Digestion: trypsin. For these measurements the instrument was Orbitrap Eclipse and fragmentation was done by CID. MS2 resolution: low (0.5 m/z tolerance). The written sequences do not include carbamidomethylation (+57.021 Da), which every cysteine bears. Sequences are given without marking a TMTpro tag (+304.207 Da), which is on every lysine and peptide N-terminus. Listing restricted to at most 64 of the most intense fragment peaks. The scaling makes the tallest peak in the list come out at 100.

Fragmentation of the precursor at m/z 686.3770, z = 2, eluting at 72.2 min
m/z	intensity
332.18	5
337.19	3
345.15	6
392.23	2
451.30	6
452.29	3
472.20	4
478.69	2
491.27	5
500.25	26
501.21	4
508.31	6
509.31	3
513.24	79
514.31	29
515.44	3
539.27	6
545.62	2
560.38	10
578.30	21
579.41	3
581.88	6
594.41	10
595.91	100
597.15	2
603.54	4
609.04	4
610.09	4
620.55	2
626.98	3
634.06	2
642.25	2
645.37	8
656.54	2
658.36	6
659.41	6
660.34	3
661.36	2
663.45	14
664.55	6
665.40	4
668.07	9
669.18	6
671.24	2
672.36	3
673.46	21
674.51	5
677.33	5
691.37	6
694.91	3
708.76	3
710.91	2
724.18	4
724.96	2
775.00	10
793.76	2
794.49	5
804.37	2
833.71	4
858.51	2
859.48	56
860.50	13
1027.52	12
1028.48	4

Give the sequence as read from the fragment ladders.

The 2+ precursor at m/z 686.3770 corresponds to a neutral mass of 1370.739 Da.

b ions: N-terminus first, starting mass one proton (1.007):
b1 392.23: +391.22 = S with the terminal +304.21
b2 491.27: +99.04 = V
b3 578.30: +87.03 = S
b4 691.37: +113.07 = L/I
b6 859.48: +168.11 = perhaps A + P (order unknown)
b8 1027.52: +168.04 = perhaps A + P (order unknown)
The gap from the last b ion to the whole peptide (MH+, less water) is 326.22, which corresponds to tentatively Y + Y

The steps fix SVSL<gap 168.11><gap 168.04><gap 326.22>, where a mass stands for residues that they leave open. Mass does not tell L from I, so L stands for either.

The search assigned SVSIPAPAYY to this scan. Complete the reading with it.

168.11: PA, 168.090 by calculation
168.04: PA, 168.090 by calculation
326.22: YY, 326.127 by calculation
Total: 1370.741 Da calculated, 1370.739 Da from the precursor.

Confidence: 99%
Peak identities:
y2: 345.15
b1: 392.23
b2: 491.27
y4: 513.24
y4 13C: 514.31
b3-H2O: 560.38
b3: 578.30
b3 13C: 579.41
a4: 663.45
b4-H2O: 673.46
b4-H2O 13C: 674.51
b4: 691.37
b6: 859.48
b6 13C: 860.50
b8: 1027.52
b8 13C: 1028.48